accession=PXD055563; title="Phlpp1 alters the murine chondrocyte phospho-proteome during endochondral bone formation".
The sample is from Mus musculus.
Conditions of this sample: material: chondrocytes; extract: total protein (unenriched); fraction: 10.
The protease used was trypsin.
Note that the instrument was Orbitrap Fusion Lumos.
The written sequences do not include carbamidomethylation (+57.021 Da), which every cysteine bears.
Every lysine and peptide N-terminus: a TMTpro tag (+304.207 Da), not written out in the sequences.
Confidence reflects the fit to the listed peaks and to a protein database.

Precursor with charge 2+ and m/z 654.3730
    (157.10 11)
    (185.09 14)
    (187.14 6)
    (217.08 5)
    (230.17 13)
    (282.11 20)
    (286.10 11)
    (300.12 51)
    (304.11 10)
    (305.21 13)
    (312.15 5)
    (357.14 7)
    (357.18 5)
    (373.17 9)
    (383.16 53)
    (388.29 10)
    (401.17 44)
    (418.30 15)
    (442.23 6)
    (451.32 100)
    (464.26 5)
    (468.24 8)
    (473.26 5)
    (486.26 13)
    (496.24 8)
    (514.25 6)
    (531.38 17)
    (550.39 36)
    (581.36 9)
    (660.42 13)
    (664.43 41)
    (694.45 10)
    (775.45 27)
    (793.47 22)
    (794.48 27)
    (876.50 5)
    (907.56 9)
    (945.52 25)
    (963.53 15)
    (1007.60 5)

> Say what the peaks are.
305.21 cleaved tag; 418.30 b1; 531.38 b2; 660.42 b3; 775.45 b4; 876.50 b5; 945.52 b6-18; 963.53 b6

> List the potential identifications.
{"LLEDTSIAAA": "99%"}

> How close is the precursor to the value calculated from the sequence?
Compared with the calculated m/z (654.3725), the error amounts to +0.7 ppm.